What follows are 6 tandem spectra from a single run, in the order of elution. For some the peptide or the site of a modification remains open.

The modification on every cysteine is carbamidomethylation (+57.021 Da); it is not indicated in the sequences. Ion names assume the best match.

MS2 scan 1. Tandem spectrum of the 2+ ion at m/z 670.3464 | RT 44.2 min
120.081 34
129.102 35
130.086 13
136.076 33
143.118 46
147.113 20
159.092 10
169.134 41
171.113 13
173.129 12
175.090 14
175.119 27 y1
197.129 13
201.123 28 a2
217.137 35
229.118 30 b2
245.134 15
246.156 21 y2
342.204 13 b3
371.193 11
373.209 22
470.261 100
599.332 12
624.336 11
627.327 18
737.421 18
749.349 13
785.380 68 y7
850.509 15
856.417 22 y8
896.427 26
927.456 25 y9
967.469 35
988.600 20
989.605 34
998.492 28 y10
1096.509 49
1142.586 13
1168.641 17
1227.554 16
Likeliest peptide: DLLAAAPTPEDAR
ID confidence: 0.99
Calculated monoisotopic mass: 1338.6779 Da; Mass error: +0.2 ppm; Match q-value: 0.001; Observed mass: 1338.678 Da

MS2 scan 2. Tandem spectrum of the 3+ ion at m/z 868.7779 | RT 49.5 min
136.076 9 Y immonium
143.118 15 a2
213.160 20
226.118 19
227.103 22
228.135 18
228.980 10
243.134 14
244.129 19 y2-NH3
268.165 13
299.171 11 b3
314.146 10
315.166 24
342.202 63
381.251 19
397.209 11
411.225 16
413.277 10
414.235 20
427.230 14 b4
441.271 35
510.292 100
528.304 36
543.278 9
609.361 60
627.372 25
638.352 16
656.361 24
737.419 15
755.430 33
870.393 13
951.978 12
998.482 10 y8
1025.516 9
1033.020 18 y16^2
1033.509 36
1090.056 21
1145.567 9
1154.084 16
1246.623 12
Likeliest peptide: IGQQIYELYK[Methyl]DQITTDYEKNK
ID confidence: 0.20
Not ruled out: IGQQIYELYKD[Methyl]QITTDYEKNK (0.10); IGQQIYE[Methyl]LYKDQITTDYEKNK (0.05)
Observed mass: 2603.312 Da

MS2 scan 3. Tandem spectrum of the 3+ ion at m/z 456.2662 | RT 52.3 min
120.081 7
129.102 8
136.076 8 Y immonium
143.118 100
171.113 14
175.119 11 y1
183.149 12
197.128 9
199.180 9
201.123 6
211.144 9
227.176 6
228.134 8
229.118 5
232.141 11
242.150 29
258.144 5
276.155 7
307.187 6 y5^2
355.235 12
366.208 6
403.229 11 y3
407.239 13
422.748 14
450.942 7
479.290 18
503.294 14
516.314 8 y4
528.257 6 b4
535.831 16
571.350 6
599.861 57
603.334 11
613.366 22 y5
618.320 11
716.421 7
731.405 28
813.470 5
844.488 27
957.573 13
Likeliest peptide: NYIHLIPLVER
ID confidence: 0.90
Calculated monoisotopic mass: 1365.7769 Da; Mass error: -0.1 ppm; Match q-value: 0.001; Observed mass: 1365.777 Da

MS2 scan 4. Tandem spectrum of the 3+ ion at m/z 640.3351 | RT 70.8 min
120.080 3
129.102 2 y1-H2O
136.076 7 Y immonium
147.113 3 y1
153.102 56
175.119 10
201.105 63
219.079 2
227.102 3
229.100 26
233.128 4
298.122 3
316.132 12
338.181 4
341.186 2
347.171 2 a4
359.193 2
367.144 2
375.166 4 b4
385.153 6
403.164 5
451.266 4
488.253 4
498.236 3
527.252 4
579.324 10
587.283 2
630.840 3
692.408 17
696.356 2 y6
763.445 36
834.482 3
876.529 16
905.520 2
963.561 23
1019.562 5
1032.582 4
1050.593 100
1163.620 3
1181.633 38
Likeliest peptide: PGGYVGLDLTHLGESYIK
ID confidence: 0.60
Observed mass: 1917.983 Da

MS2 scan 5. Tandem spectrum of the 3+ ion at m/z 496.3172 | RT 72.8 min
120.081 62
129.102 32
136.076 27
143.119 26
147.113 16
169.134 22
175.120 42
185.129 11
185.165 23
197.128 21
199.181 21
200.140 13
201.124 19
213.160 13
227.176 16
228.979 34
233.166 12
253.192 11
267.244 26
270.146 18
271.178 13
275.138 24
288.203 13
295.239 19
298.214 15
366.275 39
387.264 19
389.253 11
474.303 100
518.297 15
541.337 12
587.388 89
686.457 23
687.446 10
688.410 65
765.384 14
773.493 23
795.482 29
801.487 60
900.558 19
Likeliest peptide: no peptide assigned
Observed mass: 1485.930 Da

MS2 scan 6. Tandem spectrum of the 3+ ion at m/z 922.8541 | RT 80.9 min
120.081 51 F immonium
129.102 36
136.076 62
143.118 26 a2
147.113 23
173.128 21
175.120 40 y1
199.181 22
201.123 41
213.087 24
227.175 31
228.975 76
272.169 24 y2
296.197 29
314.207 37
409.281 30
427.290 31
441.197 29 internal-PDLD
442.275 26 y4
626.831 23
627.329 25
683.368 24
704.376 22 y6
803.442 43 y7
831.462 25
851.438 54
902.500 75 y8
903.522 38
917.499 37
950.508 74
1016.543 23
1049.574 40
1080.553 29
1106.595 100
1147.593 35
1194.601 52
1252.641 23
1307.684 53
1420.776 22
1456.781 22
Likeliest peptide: GIIGPFTLQLAVTPDLDIVVFDVAPR
ID confidence: 0.60
Observed mass: 2765.540 Da

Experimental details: Conditions of this sample: organism: Metallosphaera javensis; material: whole cells; treatment: none (host monoculture). Digestion was done with trypsin. Which instrument and fragmentation? Orbitrap Exploris 480 and HCD.